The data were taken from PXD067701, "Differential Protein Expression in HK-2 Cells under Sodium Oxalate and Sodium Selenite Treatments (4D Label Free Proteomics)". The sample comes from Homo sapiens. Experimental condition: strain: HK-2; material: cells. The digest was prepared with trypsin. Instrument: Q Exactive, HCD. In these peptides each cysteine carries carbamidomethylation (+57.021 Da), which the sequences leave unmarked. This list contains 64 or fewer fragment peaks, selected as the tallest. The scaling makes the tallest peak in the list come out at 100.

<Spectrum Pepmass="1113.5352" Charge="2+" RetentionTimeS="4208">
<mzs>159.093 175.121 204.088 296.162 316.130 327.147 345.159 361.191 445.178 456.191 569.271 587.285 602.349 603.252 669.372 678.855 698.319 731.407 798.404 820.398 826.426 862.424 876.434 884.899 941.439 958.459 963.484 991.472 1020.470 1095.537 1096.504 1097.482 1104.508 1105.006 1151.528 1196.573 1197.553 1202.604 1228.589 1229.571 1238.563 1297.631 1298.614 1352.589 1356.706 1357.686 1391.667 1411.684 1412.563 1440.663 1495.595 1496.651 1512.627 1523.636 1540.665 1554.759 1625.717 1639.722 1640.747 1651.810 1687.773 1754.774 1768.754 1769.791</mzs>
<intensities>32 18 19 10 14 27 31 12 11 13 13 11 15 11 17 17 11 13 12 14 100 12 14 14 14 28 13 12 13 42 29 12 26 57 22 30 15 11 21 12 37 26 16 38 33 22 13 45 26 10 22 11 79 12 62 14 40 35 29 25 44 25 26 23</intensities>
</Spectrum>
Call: WGTIEVENTTHCEFAYLR 99%
Theoretical neutral mass: 2225.0212 Da; Error: +15.6 ppm; Share of listed intensity explained: 29%; Bonds covered: 10 of 17; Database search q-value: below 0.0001; Protein match: Septin-9 (SEPTIN9, Q9UHD8); Location: 520-537; Organism: Homo sapiens; Precursor neutral mass: 2225.056 Da; Stretches of unproven order: G2-T3, E7-T9, T10-H11, F14-L17
Fragment matches:
m/z 1540.665: y12+
m/z 1105.006: p-NH3++
m/z 1639.722: y13+
m/z 159.093: imm. W
m/z 345.159: b3+
m/z 1196.573: y9+
m/z 958.459: y7+
m/z 327.147: b3-H2O+
m/z 1104.508: p-H2O++
m/z 175.121: y1+
m/z 669.372: y5+
m/z 884.899: y14++
m/z 941.439: y15++
m/z 1020.470: y17++
m/z 569.271: b5-H2O+
m/z 1523.636: y12-NH3+
m/z 798.404: y6+
m/z 587.285: b5+